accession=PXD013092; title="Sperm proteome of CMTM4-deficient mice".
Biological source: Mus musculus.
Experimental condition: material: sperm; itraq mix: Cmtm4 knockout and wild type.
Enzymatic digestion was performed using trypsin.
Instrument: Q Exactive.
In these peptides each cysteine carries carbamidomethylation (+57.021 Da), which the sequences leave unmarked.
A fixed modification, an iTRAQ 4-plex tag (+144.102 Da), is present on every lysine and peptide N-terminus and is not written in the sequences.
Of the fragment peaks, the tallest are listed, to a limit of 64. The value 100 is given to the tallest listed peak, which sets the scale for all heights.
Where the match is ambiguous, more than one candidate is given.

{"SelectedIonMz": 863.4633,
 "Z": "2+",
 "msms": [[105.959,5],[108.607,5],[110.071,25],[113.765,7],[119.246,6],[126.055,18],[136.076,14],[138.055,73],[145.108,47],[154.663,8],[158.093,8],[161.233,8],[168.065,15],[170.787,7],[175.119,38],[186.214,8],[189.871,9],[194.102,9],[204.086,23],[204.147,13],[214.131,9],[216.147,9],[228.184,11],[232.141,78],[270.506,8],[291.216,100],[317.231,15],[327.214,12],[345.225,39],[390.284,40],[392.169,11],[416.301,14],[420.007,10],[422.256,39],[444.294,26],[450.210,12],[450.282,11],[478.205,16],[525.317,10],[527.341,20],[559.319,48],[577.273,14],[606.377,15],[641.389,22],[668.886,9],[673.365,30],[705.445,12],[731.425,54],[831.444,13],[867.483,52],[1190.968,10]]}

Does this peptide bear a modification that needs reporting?
No reportable modification.

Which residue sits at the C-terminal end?
K, lysine.

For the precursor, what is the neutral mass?
The expression (m/z − 1.00728) × 2 evaluates to 1724.912 Da.

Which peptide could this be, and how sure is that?
SIVDNWPENHVK
Match confidence: 0.99

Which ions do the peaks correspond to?
Imm-H 110.07 | whole tag 145.11 | a1 204.15 | b1 232.14 | y1 291.22 | a2 317.23 | b2-H2O 327.21 | b2 345.23 | y2 390.28 | a3 416.30 | b3 444.29 | internal PENH 478.21 | y3 527.34 | b4 559.32 | internal PENHV 577.27 | y4 641.39 | b5 673.37 | y6 867.48

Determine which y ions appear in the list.
y1, y2, y3, y4 and y6.

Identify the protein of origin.
NAD-dependent malic enzyme, mitochondrial (Me2, Q99KE1), residues 145 to 156.